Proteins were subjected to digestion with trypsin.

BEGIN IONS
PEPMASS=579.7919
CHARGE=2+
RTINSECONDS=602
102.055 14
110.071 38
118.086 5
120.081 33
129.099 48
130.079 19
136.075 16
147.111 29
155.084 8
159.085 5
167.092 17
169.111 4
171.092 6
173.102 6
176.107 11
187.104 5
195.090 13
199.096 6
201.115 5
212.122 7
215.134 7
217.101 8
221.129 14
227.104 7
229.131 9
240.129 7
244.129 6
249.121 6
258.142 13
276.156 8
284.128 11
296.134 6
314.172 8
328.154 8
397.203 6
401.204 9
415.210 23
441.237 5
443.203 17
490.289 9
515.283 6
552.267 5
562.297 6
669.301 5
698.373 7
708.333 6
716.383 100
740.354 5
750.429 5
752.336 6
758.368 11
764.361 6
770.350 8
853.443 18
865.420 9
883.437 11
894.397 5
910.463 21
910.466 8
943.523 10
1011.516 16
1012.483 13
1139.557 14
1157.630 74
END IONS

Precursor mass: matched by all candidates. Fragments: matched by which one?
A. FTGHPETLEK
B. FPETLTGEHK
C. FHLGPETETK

Answer: A, FTGHPETLEK.

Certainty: almost certain
Peak assignments:
  147.111 y1
  276.156 y2
  490.289 y4
  716.383 y6
  853.443 y7
  910.463 y8
  1011.516 y9
  249.121 b2
  443.203 b4
  669.301 b6
  770.350 b7
  883.437 b8
  1012.483 b9
  258.142 y2-H2O
  698.373 y6-H2O
  752.336 b7-H2O
  865.420 b8-H2O
  221.129 a2
  415.210 a4
  167.092 int. GH-CO
  195.090 int. GH
  227.104 int. PE
  296.134 int. TGH
  328.154 int. PET
  441.237 int. PETL
  102.055 immonium E
  110.071 immonium H
  120.081 immonium F